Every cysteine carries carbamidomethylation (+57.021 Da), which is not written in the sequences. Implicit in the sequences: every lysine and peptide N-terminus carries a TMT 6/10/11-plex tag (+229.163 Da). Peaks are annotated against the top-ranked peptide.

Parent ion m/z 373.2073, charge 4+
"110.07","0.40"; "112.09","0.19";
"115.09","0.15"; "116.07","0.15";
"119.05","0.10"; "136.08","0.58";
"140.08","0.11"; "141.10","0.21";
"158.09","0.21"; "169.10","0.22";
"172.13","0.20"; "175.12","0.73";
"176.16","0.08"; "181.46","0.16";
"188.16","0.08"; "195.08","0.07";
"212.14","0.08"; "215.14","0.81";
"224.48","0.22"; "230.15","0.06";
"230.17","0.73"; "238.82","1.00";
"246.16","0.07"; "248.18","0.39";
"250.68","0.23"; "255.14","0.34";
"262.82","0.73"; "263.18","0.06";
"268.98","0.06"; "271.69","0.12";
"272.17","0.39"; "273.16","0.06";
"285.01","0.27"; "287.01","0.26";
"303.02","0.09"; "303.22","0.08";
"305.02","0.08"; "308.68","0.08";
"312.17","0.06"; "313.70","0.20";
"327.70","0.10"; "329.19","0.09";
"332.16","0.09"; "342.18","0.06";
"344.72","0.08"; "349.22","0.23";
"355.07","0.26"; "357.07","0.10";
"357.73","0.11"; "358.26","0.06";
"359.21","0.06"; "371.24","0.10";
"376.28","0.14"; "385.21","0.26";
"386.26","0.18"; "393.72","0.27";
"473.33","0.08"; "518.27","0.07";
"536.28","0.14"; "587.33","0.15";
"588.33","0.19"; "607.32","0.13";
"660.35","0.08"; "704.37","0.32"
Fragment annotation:
imm(R-NH3) 112.09
imm(Y) 136.08
y(1)-NH3 158.09
y(1) 175.12
b(2)(3+) 181.46
b(3)(3+) 224.48
tag ion 230.17
y(2)-NH3 255.14
b(4)(3+) 262.82
b(2)-NH3(2+) 263.18
b(2)(2+) 271.69
y(2) 272.17
b(3)-NH3(2+) 327.70
internal PAY 332.16
b(4)-NH3(2+) 385.21
b(4)(2+) 393.72
y(4)-H2O 518.27
y(4) 536.28
y(5) 607.32
y(6) 704.37
Peptide matches:
1) RREDPAYTPR: 99%
Modified residues: only the fixed ones
Elemental formula: C61[13C]4H105N20[15N]O19
Monoisotopic mass: 1488.8000 Da
Matched intensity: 43%
Bonds covered: 7 of 9
Source protein: R3H domain-containing protein 4 (R3HDM4, Q96D70)
Precursor neutral mass: 1488.800 Da
Residues whose order the peaks leave open: R1-R2, Y7-T8

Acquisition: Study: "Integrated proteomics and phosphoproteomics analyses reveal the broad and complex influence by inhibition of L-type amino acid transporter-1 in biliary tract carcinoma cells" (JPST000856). The sample was taken from Homo sapiens. Experimental condition: strain: KKU-213; material: biliary tract cancer cells; extract: whole proteome. Protease: trypsin. Spectra from Q Exactive.